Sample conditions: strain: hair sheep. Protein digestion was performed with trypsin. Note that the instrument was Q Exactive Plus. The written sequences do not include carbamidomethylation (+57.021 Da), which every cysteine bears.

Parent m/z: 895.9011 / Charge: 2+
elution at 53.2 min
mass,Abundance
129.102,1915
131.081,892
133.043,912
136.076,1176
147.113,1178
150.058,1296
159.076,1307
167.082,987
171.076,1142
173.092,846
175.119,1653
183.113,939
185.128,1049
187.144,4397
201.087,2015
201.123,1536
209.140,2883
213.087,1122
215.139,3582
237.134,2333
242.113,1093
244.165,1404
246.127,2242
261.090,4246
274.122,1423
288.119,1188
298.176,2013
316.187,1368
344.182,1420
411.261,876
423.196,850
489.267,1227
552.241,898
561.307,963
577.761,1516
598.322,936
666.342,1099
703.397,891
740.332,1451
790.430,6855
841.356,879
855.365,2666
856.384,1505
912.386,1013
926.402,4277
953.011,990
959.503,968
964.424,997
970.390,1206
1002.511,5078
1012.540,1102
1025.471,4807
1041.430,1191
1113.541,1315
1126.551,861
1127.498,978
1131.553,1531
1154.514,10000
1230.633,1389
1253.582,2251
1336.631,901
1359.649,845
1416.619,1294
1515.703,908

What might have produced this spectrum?
IASEMAHDAVEVTSAEM
Certainty: firm, 99%

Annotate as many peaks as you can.
150.06 -> y1 | 185.13 -> b2 | 244.17 -> a3 | 261.09 -> y2-H2O | 288.12 -> internal ASE | 423.20 -> internal HDAV | 577.76 -> b11^2 | 740.33 -> b7 | 855.37 -> b8 | 926.40 -> b9 | 1025.47 -> b10 | 1154.51 -> b11 | 1253.58 -> b12 | 1336.63 -> b13-H2O

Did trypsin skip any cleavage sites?
Count: 0.

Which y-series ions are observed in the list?
y1.